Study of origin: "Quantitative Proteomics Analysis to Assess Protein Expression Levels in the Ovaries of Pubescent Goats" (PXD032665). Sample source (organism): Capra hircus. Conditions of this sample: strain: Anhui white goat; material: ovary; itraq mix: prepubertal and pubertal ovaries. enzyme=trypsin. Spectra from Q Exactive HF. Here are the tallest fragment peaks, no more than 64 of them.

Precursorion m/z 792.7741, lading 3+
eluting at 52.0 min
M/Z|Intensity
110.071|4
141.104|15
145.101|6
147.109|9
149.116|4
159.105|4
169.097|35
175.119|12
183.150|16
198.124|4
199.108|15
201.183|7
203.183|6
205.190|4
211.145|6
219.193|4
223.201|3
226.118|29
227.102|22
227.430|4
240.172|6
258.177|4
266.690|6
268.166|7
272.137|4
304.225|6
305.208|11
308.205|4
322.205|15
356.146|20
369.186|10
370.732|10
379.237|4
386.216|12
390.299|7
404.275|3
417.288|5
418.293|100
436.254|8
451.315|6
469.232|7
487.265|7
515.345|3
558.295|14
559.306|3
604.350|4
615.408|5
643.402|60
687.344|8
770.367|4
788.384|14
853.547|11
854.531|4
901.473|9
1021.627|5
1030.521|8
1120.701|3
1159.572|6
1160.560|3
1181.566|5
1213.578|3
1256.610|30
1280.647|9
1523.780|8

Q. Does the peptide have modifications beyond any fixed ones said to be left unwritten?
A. Yes, record an iTRAQ 8-plex tag on the N-terminus.

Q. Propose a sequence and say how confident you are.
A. [iTRAQ8plex]-LPQPLPAVPEELTEATPNR [confident]

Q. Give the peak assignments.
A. b1 418.293 | b3 643.402 | int. PA 169.097 | y11 1256.610 | int. PQ 226.118 | int. PE 227.102 | int. PEE 356.146 | int. PL-CO 183.150 | int. TP 199.108 | y5 558.295 | y7 788.384 | y3 386.216 | y1 175.119 | b5 853.547 | y3-NH3 369.186 | y8 901.473 | y9 1030.521 | y14 1523.780 | int. PQPL 436.254 | y6 687.344 | int. PAV 268.166 | a1 390.299 | int. PEEL 469.232 | y4 487.265 | int. PL 211.145 | y10 1159.572 | a3 615.408 | b7 1021.627 | y7-H2O 770.367 | y2-NH3 272.137 | int. PLPA 379.237 | int. PQ-CO 198.124 | b8 1120.701 | b2 515.345

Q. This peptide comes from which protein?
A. Alpha-N-acetylglucosaminidase (HSD17B1, A0A8C2P4Z2), residues 110 to 128; number of other genes with the same peptide: 1.

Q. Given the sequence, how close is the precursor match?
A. From the calculated m/z, 792.7741, an error of +0.1 ppm follows.

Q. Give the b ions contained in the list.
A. b1, b2, b3, b5, b7 and b8.

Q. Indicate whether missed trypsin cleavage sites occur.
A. No missed cleavages.